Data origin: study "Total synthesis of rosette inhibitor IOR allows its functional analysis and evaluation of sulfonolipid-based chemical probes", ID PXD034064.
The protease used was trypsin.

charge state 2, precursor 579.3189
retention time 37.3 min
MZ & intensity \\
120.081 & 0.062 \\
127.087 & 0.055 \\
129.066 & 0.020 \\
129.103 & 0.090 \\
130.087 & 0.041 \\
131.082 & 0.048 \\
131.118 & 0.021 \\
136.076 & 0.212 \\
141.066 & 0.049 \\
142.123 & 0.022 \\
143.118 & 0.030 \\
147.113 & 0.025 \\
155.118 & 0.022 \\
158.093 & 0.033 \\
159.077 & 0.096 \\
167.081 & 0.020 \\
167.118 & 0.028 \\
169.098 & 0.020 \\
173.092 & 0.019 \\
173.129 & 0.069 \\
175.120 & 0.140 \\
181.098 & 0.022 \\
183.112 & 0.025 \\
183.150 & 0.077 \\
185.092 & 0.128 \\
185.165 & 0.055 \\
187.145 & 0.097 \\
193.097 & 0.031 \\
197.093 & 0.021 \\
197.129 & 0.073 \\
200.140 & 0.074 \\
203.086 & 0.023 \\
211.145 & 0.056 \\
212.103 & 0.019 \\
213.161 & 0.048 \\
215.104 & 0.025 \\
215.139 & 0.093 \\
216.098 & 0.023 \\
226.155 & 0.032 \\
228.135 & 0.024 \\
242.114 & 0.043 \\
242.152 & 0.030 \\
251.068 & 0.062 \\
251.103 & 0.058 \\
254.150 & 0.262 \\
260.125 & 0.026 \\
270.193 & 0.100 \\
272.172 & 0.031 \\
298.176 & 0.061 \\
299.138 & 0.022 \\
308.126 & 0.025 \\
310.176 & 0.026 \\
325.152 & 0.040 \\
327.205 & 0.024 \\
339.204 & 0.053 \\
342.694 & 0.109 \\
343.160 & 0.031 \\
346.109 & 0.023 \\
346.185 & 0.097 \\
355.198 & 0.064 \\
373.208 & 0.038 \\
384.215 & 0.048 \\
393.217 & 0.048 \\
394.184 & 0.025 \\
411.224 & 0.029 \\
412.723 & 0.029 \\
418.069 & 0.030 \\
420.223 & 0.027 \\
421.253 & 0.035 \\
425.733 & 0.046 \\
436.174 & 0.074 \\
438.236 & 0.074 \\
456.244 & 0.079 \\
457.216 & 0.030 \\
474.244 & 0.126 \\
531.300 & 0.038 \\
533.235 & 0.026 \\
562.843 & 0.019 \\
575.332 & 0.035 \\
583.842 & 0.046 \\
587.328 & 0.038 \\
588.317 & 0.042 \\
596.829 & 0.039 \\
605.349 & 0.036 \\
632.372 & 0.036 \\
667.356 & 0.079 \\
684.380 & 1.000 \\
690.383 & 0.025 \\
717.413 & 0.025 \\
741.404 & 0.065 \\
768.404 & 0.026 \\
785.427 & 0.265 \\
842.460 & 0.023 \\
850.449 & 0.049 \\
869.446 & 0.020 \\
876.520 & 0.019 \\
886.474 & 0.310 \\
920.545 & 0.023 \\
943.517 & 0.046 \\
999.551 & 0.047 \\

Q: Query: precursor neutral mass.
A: A neutral mass of 1156.623 Da follows from (m/z − 1.00728) × 2.

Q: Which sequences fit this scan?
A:
- GTLTTPIQGNR (99%)

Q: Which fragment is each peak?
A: 886.47 = y8; 785.43 = y7; 254.15 = b3-H2O; 175.12 = y1; 474.24 = y4; 342.69 = y6++; 187.15 = internal TL-CO; 346.19 = y3; 159.08 = b2; 215.14 = internal TL; 667.36 = y6-NH3; 456.24 = b5-H2O; 183.15 = internal PI-CO; 197.13 = internal TL-H2O; 355.20 = b4-H2O; 211.15 = internal PI; 339.20 = internal PIQ; 141.07 = b2-H2O; 384.22 = y7-H2O++; 131.08 = a2; 393.22 = y7++; 999.55 = y9; 373.21 = b4; 587.33 = y5; 158.09 = y1-NH3; 242.15 = internal IQ; 457.22 = y4-NH3; 768.40 = y7-NH3; 869.45 = y8-NH3

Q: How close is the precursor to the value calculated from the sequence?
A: The calculated m/z equals 579.3173; accordingly, the error equals +2.8 ppm.